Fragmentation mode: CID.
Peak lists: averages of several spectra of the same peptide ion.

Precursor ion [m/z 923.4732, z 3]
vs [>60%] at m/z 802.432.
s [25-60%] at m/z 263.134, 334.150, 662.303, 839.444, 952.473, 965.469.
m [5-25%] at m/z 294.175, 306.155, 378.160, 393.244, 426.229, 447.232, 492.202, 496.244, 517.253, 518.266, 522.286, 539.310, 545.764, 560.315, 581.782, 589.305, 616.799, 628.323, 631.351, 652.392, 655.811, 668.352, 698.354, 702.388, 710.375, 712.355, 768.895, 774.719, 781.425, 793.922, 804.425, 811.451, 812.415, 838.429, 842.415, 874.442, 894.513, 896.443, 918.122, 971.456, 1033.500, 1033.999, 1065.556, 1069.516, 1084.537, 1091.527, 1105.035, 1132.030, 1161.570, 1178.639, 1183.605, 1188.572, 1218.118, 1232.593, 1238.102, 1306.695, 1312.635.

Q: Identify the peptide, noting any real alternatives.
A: FWILAAHPEMNLLAAGHDSGMIVFK
Probability correct: 99%

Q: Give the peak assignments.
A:
| m/z | ion |
|---|---|
| 294.175 | y2 |
| 306.155 | a2 |
| 334.150 | b2 |
| 393.244 | y3 |
| 447.232 | b3 |
| 517.253 | y9++ |
| 545.764 | y10++ |
| 560.315 | b4 |
| 616.799 | y12++ |
| 631.351 | b5 |
| 655.811 | b11++ |
| 698.354 | PEMNLL internal |
| 702.388 | b6 |
| 712.355 | b12++ |
| 768.895 | b13++ |
| 774.719 | y22+++ |
| 781.425 | y7 |
| 811.451 | a7 |
| 812.415 | y23+++ |
| 839.444 | b7 |
| 874.442 | y24+++ |
| 896.443 | y8 |
| 965.469 | y18++ |
| 1033.500 | y9 |
| 1033.999 | y19++ |
| 1069.516 | y20++ |
| 1105.035 | y21++ |
| 1132.030 | b21++ |
| 1188.572 | b22++ |
| 1218.118 | y23++ |
| 1232.593 | y12 |
| 1238.102 | b23++ |